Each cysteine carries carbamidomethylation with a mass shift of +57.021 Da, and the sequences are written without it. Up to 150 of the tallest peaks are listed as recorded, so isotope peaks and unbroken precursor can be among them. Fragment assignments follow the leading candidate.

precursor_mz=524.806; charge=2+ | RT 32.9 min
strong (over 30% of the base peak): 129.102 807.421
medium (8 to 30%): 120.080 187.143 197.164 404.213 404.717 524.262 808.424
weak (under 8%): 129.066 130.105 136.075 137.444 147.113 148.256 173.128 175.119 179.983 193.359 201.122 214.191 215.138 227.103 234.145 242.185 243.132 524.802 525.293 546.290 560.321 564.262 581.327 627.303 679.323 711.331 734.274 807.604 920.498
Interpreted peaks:
120.080 imm(F)
129.102 y1-H2O
130.105 y1-H2O iso1
147.113 y1
173.128 internal SL-CO
201.122 internal SL
214.191 a2
227.103 internal PE
234.145 y2
242.185 b2
404.213 y7++
404.717 y7++ iso1
524.802 prec++
581.327 y5
807.421 y7
808.424 y7 iso1
920.498 y8
ID: KIPEFSLSK [fairly confident]
Chemical formula: C49H81N11O14; Intensity explained: 74%; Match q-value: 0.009; Protein match: 3-hydroxyisobutyryl-CoA hydrolase, mitochondrial (hach-1, Q19278); Location: 254-262; Species: Caenorhabditis elegans; Residues the ladder does not order: P3-E4, F5-L7

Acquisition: Sample organism: Caenorhabditis elegans. Conditions of this sample: material: embryos; treatment: heat stress (26 °C); extract: GFP-Trap immunoprecipitation. Protease used: trypsin. These are HCD spectra acquired on Orbitrap Exploris 480.